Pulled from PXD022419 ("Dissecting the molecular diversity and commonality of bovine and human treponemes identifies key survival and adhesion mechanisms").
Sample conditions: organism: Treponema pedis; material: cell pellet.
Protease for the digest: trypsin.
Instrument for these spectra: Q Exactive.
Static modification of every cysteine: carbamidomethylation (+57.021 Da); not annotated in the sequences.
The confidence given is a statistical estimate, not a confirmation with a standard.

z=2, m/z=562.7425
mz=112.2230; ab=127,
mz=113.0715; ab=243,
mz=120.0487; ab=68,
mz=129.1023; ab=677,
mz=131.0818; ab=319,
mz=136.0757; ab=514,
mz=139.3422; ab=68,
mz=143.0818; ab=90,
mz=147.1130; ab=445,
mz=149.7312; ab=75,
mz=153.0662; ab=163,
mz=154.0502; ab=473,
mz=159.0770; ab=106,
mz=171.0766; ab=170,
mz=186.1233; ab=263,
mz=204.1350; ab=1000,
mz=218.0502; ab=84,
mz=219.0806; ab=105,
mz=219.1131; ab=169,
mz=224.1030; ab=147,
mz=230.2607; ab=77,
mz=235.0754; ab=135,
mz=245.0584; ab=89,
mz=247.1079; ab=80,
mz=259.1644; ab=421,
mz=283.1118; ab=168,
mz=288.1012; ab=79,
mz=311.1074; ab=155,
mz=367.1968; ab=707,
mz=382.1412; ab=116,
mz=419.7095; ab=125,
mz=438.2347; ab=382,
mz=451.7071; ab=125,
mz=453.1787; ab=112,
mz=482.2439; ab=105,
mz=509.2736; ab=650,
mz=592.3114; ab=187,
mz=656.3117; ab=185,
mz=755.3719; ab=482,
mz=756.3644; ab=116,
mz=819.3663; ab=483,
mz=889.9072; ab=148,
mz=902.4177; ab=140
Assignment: ASM[Oxidation]YM[Oxidation]AAYGK
Certainty: almost certain
Elemental formula: C48H73N11O16S2
Calculated mass: 1123.4678 Da
Mass error: +2.3 ppm
Bonds covered: 8 of 9
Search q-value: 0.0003
Peak annotations:
y1-H2O 129.10
a2 131.08
Imm-Y 136.08
internal-AA 143.08
y1 147.11
b2 159.08
y2-H2O 186.12
y2 204.14
internal-M[Oxidation]A 219.08
internal-SM[Oxidation] 235.08
internal-M[Oxidation]Y-CO 283.11
b3-H2O 288.10
internal-M[Oxidation]Y 311.11
y3 367.20
internal-YM[Oxidation]A 382.14
y4 438.23
internal-YM[Oxidation]AA 453.18
y5 509.27
y6-CH4SO 592.31
y6 656.31
y7-CH4SO 755.37
y7 819.37